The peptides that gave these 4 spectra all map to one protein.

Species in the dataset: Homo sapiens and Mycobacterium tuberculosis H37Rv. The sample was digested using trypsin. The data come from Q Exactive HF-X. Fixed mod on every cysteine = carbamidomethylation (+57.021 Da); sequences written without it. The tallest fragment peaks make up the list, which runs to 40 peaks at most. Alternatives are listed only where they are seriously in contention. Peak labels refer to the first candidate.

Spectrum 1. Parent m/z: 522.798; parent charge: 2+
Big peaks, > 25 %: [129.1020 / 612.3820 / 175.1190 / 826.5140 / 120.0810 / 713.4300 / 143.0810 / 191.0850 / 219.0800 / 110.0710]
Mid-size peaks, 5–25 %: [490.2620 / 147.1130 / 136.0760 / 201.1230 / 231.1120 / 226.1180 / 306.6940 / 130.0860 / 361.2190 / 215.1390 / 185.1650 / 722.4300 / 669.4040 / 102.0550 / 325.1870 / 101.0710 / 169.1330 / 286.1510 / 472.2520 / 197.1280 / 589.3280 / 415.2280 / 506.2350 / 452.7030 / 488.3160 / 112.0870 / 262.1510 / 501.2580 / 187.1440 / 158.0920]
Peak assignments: 175.1190: y1 +R | 612.3820: y5 | 306.6940: y5 2+ | 713.4300: y6 +T | 826.5140: y7 +I | 219.0800: b2 +SM | 158.0920: y1-NH3 | 191.0850: a2 | 325.1870: int PNI | 112.0870: imm(R-NH3)
Assignment: SMITPNILR [very high, 99%]

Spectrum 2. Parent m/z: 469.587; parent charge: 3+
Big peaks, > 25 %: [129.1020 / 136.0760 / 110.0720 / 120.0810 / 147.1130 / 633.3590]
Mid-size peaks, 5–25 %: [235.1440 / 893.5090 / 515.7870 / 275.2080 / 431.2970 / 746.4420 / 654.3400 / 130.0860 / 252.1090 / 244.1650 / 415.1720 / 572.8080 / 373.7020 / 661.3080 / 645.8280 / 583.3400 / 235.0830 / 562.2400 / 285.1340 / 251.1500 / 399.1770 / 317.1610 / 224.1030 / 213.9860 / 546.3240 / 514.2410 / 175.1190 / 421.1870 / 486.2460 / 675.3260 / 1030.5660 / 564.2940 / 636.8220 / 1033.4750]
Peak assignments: 147.1130: y1 +K | 275.2080: y2 +K | 431.2970: y4 +GV | 546.3240: y5 +D | 633.3590: y6 +S | 746.4420: y7 +I | 893.5090: y8 +F | 1030.5660: y9 +H | 515.7870: y9 2+ | 572.8080: y10 2+ +N | 654.3400: y11 2+ +Y | 514.2410: b4 | 661.3080: b5 +F | 1033.4750: b9 | 129.1020: y1-H2O | 130.0860: y1-NH3 | 564.2940: y10-NH3 2+ | 645.8280: y11-NH3 2+ | 235.1440: a2 | 486.2460: a4 | 252.1090: int NH | 285.1340: int HF | 399.1770: int NHF | 415.1720: int YNH | 562.2400: int YNHF | 110.0720: imm(H) | 120.0810: imm(F) | 136.0760: imm(Y)
Assignment: VYNHFISDGVKK [very high, 99%]

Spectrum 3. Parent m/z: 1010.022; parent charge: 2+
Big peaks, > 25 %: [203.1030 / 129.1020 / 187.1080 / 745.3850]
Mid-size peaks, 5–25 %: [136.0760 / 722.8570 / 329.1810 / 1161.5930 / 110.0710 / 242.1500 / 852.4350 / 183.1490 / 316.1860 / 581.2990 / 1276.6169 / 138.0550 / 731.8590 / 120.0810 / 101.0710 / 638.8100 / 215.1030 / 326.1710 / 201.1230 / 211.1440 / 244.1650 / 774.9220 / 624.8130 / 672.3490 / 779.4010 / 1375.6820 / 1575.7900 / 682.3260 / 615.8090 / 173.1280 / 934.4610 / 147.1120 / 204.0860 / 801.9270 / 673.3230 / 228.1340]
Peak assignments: 203.1030: y2 +PS | 316.1860: y3 +L | 215.1030: b2 +DV | 934.4610: b8 | 1161.5930: b10 +NL | 581.2990: b10 2+ | 1276.6169: b11 +D | 638.8100: b11 2+ | 1375.6820: b12 +V | 731.8590: b13 2+ +S | 1575.7900: b14 +I | 852.4350: b15 2+ +Q | 722.8570: b13-H2O 2+ | 779.4010: b14-H2O 2+ | 187.1080: a2 | 173.1280: int SI-CO | 183.1490: int LP-CO | 201.1230: int SI | 211.1440: int LP | 228.1340: int LN | 242.1500: int IQ | 329.1810: int SIQ | 101.0710: imm(Q) | 110.0710: imm(H)
Assignment: DVPDHKELNLDVSIQLPS [very high, 99%]

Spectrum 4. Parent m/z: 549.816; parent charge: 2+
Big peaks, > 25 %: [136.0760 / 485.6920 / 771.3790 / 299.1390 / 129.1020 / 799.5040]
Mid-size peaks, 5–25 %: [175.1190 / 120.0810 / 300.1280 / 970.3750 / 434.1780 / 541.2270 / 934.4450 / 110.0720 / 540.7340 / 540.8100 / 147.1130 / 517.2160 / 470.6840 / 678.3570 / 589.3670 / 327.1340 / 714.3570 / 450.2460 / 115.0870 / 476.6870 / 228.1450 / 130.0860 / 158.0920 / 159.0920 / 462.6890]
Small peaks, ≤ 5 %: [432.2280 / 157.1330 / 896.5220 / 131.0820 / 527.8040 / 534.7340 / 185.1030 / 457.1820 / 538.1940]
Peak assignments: 175.1190: y1 +R | 589.3670: y5 | 799.5040: y7 +PL | 185.1030: b1 +(+27.99)-R | 300.1280: b2 +D | 158.0920: y1-NH3 | 896.5220: y8-H2O | 540.8100: p-H2O 2+
Assignment: (+27.99)-RDPLTITVR [high, 85%]

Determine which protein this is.
Complement C3 (C3, Q2UVX4, Bos taurus).